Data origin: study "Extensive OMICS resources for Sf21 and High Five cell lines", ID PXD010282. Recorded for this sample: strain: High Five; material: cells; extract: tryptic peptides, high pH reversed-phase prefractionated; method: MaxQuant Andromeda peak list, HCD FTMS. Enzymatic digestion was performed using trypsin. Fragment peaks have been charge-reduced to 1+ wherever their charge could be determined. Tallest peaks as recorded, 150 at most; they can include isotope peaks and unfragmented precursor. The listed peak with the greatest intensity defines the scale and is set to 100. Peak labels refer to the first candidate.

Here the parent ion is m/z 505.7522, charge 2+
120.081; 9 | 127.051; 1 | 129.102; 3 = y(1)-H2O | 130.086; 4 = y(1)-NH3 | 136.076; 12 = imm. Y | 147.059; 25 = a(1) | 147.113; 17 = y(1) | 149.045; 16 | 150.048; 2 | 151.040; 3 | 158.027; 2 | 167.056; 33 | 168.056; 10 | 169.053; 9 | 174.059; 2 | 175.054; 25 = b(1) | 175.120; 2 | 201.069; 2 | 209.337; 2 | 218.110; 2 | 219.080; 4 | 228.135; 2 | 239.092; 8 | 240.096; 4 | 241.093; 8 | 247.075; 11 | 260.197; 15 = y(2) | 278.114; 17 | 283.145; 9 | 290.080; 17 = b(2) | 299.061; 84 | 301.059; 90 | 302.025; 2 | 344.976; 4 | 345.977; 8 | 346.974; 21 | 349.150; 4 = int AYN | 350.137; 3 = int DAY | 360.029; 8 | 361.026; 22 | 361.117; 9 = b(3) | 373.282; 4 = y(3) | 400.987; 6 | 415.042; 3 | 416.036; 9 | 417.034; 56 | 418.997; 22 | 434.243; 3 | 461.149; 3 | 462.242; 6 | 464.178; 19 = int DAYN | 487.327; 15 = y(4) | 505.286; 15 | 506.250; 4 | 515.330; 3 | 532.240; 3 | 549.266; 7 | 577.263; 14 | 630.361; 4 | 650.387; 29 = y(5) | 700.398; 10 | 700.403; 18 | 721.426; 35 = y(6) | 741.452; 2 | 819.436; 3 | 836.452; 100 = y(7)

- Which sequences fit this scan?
  [Carbamyl]-MDAYNIIK, 0.85

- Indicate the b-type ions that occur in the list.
  b1, b2 and b3.

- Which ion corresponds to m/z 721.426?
  Ion: y(6). m/z: 721.426. Corresponds to the last 6 residues (AYNIIK), charge 1+.